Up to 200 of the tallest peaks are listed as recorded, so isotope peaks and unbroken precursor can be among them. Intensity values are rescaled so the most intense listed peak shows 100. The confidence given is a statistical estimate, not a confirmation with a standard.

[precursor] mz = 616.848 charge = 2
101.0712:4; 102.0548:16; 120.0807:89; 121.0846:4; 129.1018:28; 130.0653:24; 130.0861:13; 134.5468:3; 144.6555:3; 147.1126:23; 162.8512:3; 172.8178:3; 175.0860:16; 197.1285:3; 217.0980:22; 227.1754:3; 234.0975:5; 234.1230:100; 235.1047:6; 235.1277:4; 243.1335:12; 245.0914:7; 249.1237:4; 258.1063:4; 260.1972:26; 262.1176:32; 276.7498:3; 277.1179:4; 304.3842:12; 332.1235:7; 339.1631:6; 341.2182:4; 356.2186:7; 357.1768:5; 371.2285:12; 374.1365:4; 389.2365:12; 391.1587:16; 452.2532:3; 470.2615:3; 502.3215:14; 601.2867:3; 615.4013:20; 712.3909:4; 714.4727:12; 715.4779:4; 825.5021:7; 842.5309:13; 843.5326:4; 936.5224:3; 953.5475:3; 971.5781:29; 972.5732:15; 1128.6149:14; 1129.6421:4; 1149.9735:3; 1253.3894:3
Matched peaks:
234.12 → a2
120.08 → imm. F
262.12 → b2
971.58 → y8
129.10 → y1-18
260.20 → y2
147.11 → y1
102.05 → imm. E
391.16 → b3
972.57 → y8 M+1
502.32 → y4
842.53 → y7
130.09 → y1-17
371.23 → y3-18
243.13 → internal LE
389.24 → y3
714.47 → y6
245.09 → b2-17
356.22 → internal LLE
825.50 → y7-17
339.16 → internal EQV-18
357.18 → internal EQV
249.12 → internal FE-28
121.08 → imm. F M+1
277.12 → internal FE
258.11 → internal EQ
341.22 → internal QVL
101.07 → imm. Q
374.14 → b3-17
715.48 → y6 M+1
843.53 → y7 M+1
235.13 → a2 M+1
470.26 → internal EQVL
227.18 → internal LL
953.55 → y8-18
Assignment: NFEQVLLELK - very strong, 99%
Mods: none; Monoisotopic mass: 1231.6812 Da; Explained intensity: 76%; Cleavages seen: 7 of 9; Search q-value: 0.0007; Precursor neutral mass: 1231.681 Da

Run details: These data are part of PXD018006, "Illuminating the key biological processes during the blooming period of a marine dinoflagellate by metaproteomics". The biological source of the sample is Prorocentrum donghaiense. Protease: trypsin. Which instrument and fragmentation? Q Exactive HF and HCD.